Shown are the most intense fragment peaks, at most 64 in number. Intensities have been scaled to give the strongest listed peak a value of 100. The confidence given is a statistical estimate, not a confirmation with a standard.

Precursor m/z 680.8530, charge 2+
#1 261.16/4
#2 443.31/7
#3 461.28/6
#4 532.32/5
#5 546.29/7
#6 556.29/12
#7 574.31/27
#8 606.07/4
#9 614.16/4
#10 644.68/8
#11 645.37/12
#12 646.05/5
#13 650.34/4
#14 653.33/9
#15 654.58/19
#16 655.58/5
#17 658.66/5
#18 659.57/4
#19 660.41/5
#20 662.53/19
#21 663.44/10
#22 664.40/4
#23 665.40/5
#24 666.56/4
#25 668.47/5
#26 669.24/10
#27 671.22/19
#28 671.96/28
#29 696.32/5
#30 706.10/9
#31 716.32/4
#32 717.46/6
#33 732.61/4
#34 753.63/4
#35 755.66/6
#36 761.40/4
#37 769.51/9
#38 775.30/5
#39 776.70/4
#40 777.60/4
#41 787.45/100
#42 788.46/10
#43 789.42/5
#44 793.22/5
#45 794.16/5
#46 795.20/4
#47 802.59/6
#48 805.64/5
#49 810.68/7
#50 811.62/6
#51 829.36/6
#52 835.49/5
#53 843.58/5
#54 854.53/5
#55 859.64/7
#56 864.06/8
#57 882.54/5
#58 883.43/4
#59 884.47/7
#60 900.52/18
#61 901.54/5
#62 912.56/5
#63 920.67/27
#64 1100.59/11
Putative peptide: MESLIPDDISLK (confidence 90%)
Modifications: none
Chemical formula: C59H101N13O21S
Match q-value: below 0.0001
Source protein: L-ascorbate oxidase (A0A8W8MY21)
Position in protein: 704-715
Organism: Magallana gigas
Annotation: 261.16: b2, 461.28: b4, 546.29: a5, 556.29: b5-H2O, 574.31: b5, 653.33: b6-H2O, 671.22: b6, 671.96: precursor-H2O++, 769.51: y7-H2O, 787.45: y7, 788.46: y7 13C, 882.54: y8-H2O, 900.52: y8, 1100.59: y10

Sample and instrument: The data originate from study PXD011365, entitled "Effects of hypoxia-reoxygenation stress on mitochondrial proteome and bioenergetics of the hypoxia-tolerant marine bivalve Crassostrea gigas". The sample analysed here came from Magallana gigas. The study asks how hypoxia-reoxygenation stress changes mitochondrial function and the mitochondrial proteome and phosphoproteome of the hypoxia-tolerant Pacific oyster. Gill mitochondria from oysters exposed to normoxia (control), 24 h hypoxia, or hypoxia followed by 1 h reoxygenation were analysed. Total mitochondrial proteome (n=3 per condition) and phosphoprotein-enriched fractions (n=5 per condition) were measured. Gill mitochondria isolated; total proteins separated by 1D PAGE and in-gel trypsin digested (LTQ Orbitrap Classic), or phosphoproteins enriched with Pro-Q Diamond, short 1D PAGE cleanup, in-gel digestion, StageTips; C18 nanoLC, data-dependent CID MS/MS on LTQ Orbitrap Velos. Sample conditions: material: gill mitochondria; extract: phosphoprotein-enriched mitochondrial proteins. The digest was prepared with trypsin. Note that fragmentation was by CID. Expect fragment mass errors of up to 0.5 m/z.